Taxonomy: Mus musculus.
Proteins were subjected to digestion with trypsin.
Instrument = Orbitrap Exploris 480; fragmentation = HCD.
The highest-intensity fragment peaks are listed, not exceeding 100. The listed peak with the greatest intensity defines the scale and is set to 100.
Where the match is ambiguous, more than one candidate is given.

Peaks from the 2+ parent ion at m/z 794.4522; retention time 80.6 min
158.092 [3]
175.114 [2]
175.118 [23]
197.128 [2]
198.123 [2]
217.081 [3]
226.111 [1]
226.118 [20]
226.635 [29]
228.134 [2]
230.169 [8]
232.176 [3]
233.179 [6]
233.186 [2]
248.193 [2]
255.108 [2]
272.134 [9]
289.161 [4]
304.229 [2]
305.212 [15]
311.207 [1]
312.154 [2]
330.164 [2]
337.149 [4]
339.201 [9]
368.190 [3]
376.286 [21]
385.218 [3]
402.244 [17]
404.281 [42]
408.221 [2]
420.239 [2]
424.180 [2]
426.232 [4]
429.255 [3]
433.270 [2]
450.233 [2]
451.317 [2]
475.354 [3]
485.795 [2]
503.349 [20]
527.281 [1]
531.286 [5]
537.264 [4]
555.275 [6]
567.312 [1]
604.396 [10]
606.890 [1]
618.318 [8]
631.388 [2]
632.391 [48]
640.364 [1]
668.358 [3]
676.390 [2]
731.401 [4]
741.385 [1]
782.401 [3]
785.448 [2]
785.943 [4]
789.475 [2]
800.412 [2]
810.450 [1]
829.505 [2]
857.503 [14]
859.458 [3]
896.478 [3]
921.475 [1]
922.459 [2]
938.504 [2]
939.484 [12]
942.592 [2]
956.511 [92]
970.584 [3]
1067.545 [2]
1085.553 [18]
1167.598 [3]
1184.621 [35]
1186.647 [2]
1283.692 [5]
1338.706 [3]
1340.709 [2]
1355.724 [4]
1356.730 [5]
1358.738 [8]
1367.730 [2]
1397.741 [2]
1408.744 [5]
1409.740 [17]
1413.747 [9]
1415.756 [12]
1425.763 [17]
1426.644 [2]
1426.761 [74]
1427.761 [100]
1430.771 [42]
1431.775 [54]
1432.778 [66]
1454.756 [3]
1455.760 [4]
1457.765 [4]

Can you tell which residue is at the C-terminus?
Arginine (R).

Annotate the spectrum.
956.511 y8
632.391 b3
404.281 b1
1184.621 y10
175.118 y1
376.286 a1
503.349 b2
1085.553 y9
402.244 y3
305.212 whole tag
857.503 b5
939.484 y8-17
604.396 a3
272.134 y2-17
339.201 internal PQI
618.318 y5
555.275 internal PQISE
531.286 y4
731.401 y6
289.161 y2
785.943 p-17^2
426.232 internal PQIS
385.218 y3-17
158.092 y1-17
1167.598 y10-17
859.458 y7
668.358 internal PQISEL
970.584 b6
475.354 a2
942.592 a6
785.448 p-18^2
1067.545 y9-18
1186.647 b8
330.164 internal ISE
829.505 a5
938.504 y8-18
312.154 internal ISE-18

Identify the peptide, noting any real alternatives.
[+304.2071]-VVEPQISELNR
Est. probability: 99%

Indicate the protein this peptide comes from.
Dystrophin (Dmd, P11531), residues 1754 to 1764.

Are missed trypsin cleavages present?
Missed sites: 0.